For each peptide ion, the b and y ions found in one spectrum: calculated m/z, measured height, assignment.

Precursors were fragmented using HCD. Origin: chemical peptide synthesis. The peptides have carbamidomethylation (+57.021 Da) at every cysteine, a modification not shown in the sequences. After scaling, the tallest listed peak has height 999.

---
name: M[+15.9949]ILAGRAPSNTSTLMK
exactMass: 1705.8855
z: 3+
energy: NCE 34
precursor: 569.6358
peaks:
  - [147.113, 901, "y1"]
  - [261.127, 277, "b2"]
  - [278.153, 215, "y2"]
  - [374.211, 126, "b3"]
  - [391.237, 121, "y3"]
  - [631.830, 212, "y12^2"]
  - [667.348, 586, "y13^2"]
  - [680.365, 83, "y6"]
  - [715.377, 229, "b14^2"]
  - [723.890, 999, "y14^2"]
  - [780.432, 221, "y15^2"]
  - [978.492, 100, "y9"]

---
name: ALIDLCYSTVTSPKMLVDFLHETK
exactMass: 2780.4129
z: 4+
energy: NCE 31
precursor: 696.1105
peaks:
  - [147.113, 218, "y1"]
  - [185.128, 999, "b2"]
  - [248.160, 164, "y2"]
  - [298.213, 156, "b3"]
  - [377.203, 57, "y3"]
  - [387.711, 90, "y6^2"]
  - [413.239, 283, "b4"]
  - [514.262, 238, "y4"]
  - [627.346, 120, "y5"]
  - [686.354, 89, "b6"]
  - [699.363, 89, "y18^3"]
  - [729.395, 174, "y12^2"]
  - [752.706, 331, "y19^3"]
  - [772.911, 128, "y13^2"]
  - [774.414, 164, "y6"]
  - [790.401, 141, "y20^3"]
  - [802.413, 139, "b21^3"]
  - [823.435, 427, "y14^2"]
  - [866.438, 138, "y22^3"]
  - [872.969, 221, "y15^2"]
  - [889.441, 157, "y7"]
  - [923.493, 318, "y16^2"]
  - [967.009, 542, "y17^2"]
  - [1048.540, 512, "y18^2"]
  - [1128.556, 354, "y19^2"]
  - [1185.098, 88, "y20^2"]

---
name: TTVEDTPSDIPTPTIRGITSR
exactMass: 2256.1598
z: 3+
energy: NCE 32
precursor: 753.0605
peaks:
  - [175.119, 53, "y1"]
  - [203.103, 115, "b2"]
  - [302.171, 15, "b3"]
  - [431.214, 35, "b4"]
  - [500.799, 15, "y9^2"]
  - [546.241, 25, "b5"]
  - [599.849, 268, "y11^2"]
  - [647.288, 30, "b6"]
  - [656.391, 487, "y12^2"]
  - [713.904, 38, "y13^2"]
  - [757.420, 55, "y14^2"]
  - [805.947, 999, "y15^2"]
  - [856.471, 321, "y16^2"]
  - [913.984, 219, "y17^2"]
  - [978.505, 291, "y18^2"]
  - [998.515, 25, "b19^2"]
  - [1028.039, 138, "y19^2"]

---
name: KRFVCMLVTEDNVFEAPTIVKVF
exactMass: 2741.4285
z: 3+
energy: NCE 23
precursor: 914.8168
peaks:
  - [166.086, 150, "y1"]
  - [265.155, 78, "y2"]
  - [393.250, 290, "y3"]
  - [402.255, 69, "y7^2"]
  - [468.251, 118, "b7^2"]
  - [492.318, 178, "y4"]
  - [517.786, 126, "b8^2"]
  - [568.309, 99, "b9^2"]
  - [575.829, 61, "y10^2"]
  - [632.831, 120, "b10^2"]
  - [690.344, 206, "b11^2"]
  - [747.366, 466, "b12^2"]
  - [796.900, 999, "b13^2"]
  - [803.503, 434, "y7"]
  - [822.411, 65, "b6"]
  - [870.434, 317, "b14^2"]
  - [874.540, 236, "y8"]
  - [934.955, 425, "b15^2"]
  - [970.474, 553, "b16^2"]
  - [1003.582, 200, "y9"]
  - [1034.564, 90, "b8"]
  - [1069.524, 88, "b18^2"]
  - [1126.066, 227, "b19^2"]
  - [1150.651, 484, "y10"]
  - [1175.600, 480, "b20^2"]
  - [1239.648, 95, "b21^2"]

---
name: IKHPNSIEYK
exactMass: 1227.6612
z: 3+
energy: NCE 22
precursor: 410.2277
peaks:
  - [147.113, 81, "y1"]
  - [190.126, 12, "b3^2"]
  - [238.653, 6, "b4^2"]
  - [242.186, 107, "b2"]
  - [276.655, 9, "y4^2"]
  - [295.674, 103, "b5^2"]
  - [310.176, 377, "y2"]
  - [320.171, 9, "y5^2"]
  - [339.190, 39, "b6^2"]
  - [377.193, 2, "y6^2"]
  - [379.245, 214, "b3"]
  - [395.732, 67, "b7^2"]
  - [425.719, 999, "y7^2"]
  - [439.219, 92, "y3"]
  - [460.253, 218, "b8^2"]
  - [494.248, 324, "y8^2"]
  - [541.785, 39, "b9^2"]
  - [552.303, 48, "y4"]
  - [558.296, 597, "y9^2"]
  - [590.341, 11, "b5"]
  - [639.335, 118, "y5"]
  - [677.373, 24, "b6"]
  - [753.378, 59, "y6"]
  - [790.457, 8, "b7"]
  - [850.430, 130, "y7"]
  - [919.500, 21, "b8"]
  - [987.489, 13, "y8"]

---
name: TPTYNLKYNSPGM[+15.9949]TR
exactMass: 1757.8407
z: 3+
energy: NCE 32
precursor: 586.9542
peaks:
  - [175.119, 76, "y1"]
  - [199.108, 453, "b2"]
  - [276.167, 21, "y2"]
  - [289.142, 356, "y5^2"]
  - [300.155, 57, "b3"]
  - [332.658, 64, "y6^2"]
  - [423.202, 16, "y3"]
  - [463.219, 17, "b4"]
  - [471.211, 13, "y8^2"]
  - [480.223, 154, "y4"]
  - [535.258, 220, "y9^2"]
  - [577.276, 999, "y5"]
  - [591.793, 137, "b10^2"]
  - [591.800, 137, "y10^2"]
  - [640.320, 75, "b11^2"]
  - [648.822, 306, "y11^2"]
  - [664.308, 400, "y6"]
  - [690.346, 118, "b6"]
  - [730.354, 437, "y12^2"]
  - [778.351, 440, "y7"]
  - [780.877, 572, "y13^2"]
  - [818.441, 46, "b7"]
  - [829.404, 142, "y14^2"]
  - [941.415, 518, "y8"]
  - [1069.510, 132, "y9"]
  - [1182.579, 53, "b10"]
  - [1182.594, 53, "y10"]

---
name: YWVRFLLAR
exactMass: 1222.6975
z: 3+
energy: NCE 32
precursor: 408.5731
peaks:
  - [175.119, 406, "y1"]
  - [246.156, 50, "y2"]
  - [359.240, 69, "y3"]
  - [388.250, 65, "y6^2"]
  - [437.785, 999, "y7^2"]
  - [530.824, 971, "y8^2"]
  - [619.393, 206, "y5"]